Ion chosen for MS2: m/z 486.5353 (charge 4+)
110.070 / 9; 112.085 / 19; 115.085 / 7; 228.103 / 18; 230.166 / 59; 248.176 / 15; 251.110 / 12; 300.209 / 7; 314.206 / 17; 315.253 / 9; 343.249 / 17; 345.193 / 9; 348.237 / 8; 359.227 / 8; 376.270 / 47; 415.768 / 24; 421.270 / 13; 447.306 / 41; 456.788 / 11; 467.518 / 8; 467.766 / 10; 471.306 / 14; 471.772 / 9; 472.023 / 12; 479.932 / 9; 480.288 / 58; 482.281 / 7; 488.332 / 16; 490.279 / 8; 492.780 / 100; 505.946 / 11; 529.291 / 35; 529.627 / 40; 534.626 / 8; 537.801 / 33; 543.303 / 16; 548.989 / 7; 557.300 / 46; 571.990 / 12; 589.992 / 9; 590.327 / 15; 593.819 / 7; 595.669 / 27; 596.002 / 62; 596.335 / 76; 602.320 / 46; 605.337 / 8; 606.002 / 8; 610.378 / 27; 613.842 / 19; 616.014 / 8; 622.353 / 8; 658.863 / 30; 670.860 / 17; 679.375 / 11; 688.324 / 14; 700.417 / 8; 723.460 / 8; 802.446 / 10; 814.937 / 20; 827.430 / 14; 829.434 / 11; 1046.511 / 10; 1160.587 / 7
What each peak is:
y1+: 376.270
y2+: 447.306
y4++: 359.227
y5++: 415.768
y6++: 480.288
y7++: 537.801
y8++: 602.320
y9++: 658.863
b1+: 343.249
b2+: 471.306
b3++: 314.206
b6++: 492.780
b7++: 557.300
b8++: 613.842
b9++: 670.860
y4-NH3+: 700.417
y6-NH3++: 471.772
y7-NH3++: 529.291
b3-NH3+: 610.378
b4-NH3+: 723.460
a1+: 315.253
p-NH3++++: 482.281
Imm-R-NH3: 112.085
intact tag: 230.166
Peptide: (tmt)-LQRLEDELNRAK(tmt) (99%)
Calculated monoisotopic mass: 1942.1366 Da
Precursor error: -12.6 ppm
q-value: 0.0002
From protein: Desmoplakin (Dsp, E9Q557)
Protein positions: 1841-1852
Taxon: Mus musculus
Neutral mass: 1942.112 Da

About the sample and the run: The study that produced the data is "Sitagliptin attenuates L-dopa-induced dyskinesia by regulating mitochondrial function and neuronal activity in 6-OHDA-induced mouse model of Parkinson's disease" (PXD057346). The analysed material came from Mus musculus. Experimental condition: run type: fraction series; material: striatum; mixed conditions: vehicle + L-dopa and sitagliptin + L-dopa; fraction: fraction 07. Enzyme: trypsin. How were the spectra acquired? On Orbitrap Exploris 240, using HCD.